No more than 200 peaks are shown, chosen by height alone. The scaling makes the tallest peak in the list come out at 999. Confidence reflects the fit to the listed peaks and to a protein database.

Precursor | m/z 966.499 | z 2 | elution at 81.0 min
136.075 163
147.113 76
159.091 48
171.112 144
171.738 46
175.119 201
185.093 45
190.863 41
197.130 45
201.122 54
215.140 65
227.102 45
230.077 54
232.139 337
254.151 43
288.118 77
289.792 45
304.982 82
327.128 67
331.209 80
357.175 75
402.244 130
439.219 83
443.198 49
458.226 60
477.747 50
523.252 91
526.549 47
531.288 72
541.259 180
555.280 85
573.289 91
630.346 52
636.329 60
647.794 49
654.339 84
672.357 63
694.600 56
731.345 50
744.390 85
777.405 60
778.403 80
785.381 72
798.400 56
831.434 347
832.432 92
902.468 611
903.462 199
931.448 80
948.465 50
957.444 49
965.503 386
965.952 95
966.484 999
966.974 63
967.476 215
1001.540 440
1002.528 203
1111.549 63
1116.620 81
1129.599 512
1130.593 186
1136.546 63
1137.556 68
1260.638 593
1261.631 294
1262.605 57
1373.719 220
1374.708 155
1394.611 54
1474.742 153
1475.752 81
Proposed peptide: VAADTTLMQVASNVEAVGR
How sure: 0.99
Formula: C80H138N24O29S | Monoisotopic mass: 1930.9782 Da | Backbone bonds with an ion: 16 of 18 | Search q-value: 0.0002 | Measured neutral mass: 1930.983 Da | Order not fixed by the main ion series: V1-A2, A3-D4
Peak identities: 175.119 (y1+), 232.139 (y2+), 331.209 (y3+), 402.244 (y4+), 531.288 (y5+), 630.346 (y6+), 744.390 (y7+), 831.434 (y8+), 902.468 (y9+), 1001.540 (y10+), 1129.599 (y11+), 1260.638 (y12+), 1373.719 (y13+), 1474.742 (y14+), 171.112 (b2+), 357.175 (b4+), 458.226 (b5+), 672.357 (b7+), 931.448 (b9+), 541.259 (b6-H2O+), 654.339 (b7-H2O+), 785.381 (b8-H2O+), 903.462 (a9+), 197.130 (internal TL-H2O), 215.140 (internal TL), 288.118 (internal ADT), 832.432 (y8+ isotope), 1130.593 (y11+ isotope), 1261.631 (y12+ isotope), 1475.752 (y14+ isotope)

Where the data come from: The digest was prepared with trypsin. Setup: Q Exactive HF-X, HCD.